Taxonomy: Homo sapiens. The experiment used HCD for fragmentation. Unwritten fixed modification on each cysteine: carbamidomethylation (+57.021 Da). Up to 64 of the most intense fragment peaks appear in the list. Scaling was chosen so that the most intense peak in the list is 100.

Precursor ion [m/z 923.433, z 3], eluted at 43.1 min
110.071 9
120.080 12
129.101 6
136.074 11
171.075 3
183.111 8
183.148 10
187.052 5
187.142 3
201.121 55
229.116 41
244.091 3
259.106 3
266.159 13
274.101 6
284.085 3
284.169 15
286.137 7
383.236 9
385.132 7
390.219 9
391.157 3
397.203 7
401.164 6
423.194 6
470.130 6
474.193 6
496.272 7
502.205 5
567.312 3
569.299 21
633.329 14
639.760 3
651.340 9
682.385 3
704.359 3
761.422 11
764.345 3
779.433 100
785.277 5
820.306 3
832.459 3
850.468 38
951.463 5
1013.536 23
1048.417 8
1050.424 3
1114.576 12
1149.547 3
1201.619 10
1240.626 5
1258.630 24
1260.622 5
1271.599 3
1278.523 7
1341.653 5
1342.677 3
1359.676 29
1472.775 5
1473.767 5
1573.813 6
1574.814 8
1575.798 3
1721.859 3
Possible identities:
#1 (ac)-EGDTCSLNEFTITGSTYAPIGEVHK [very high]
PTMs: acetylation on the N-terminus
Formula: C119H182N30O44S
Intensity explained: 81%
Order not shown by the fragments: E1-F10, G21-E22, H24-K25
Annotation: 110.071 [H immonium] | 120.080 [F immonium] | 129.101 [y1-18] | 136.074 [Y immonium] | 183.111 [internal SL-18] | 201.121 [internal SL] | 229.116 [internal EV] | 244.091 [internal NE] | 266.159 [y2-18] | 274.101 [internal GDT] | 284.169 [y2] | 286.137 [internal GEV] | 383.236 [y3] | 390.219 [y7(2+)] | 391.157 [internal NEF] | 397.203 [internal PIGE] | 423.194 [internal GEVH] | 496.272 [internal PIGEV] | 569.299 [y5] | 633.329 [internal PIGEVH] | 682.385 [y6] | 761.422 [y7-18] | 779.433 [y7] | 832.459 [y8-18] | 850.468 [y8] | 1013.536 [y9] | 1114.576 [y10] | 1201.619 [y11] | 1240.626 [y12-18] | 1258.630 [y12] | 1341.653 [y13-18] | 1359.676 [y13] | 1472.775 [y14] | 1473.767 [y14 iso1] | 1573.813 [y15] | 1574.814 [y15 iso1]